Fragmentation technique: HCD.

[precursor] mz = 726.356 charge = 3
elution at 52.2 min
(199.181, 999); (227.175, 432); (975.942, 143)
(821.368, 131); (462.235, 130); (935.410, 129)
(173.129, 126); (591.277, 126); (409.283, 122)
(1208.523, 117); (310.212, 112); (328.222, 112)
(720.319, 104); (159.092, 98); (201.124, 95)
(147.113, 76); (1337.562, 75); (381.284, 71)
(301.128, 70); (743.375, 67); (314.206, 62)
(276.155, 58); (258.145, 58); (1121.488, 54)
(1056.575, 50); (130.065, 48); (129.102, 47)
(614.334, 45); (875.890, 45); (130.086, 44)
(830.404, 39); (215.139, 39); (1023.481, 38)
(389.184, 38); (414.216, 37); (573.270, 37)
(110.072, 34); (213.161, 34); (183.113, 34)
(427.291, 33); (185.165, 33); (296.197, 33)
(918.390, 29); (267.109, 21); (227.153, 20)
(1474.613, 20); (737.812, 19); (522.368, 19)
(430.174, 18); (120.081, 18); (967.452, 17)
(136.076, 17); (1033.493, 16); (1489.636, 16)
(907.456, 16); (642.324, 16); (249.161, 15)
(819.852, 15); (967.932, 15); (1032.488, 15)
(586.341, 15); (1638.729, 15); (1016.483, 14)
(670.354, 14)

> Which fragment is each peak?
110.072: H immonium, 129.102: y1-H2O, 130.086: y1-NH3, 136.076: Y immonium, 147.113: y1, 159.092: W immonium, 173.129: int. TV-CO, 183.113: int. TV-H2O, 185.165: int. VL-CO, 199.181: a2, 201.124: int. TV, 213.161: int. VL, 215.139: int. LT, 227.175: b2, 258.145: y2-H2O, 267.109: int. HE, 276.155: y2, 296.197: int. LTV-H2O, 301.128: int. YH, 310.212: b3-H2O, 314.206: int. LTV, 328.222: b3, 409.283: b4-H2O, 414.216: int. LYH, 427.291: b4, 430.174: int. YHE, 462.235: y3, 522.368: b5-H2O, 573.270: y4-H2O, 591.277: y4, 720.319: y5, 737.812: y11++, 821.368: y6, 875.890: y13++, 918.390: y7-NH3, 935.410: y7, 975.942: y15++, 1023.481: y16-H2O++, 1032.488: y16++, 1056.575: b9, 1121.488: y8, 1208.523: y9, 1337.562: y10, 1474.613: y11

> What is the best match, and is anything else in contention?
{"LLTVLYHESWNTEEWEK": "very strong, 99%"}

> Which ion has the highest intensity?
The peak at m/z 199.181 is assigned to a2, which represents the first 2 residues (LL), charge 1+, minus CO.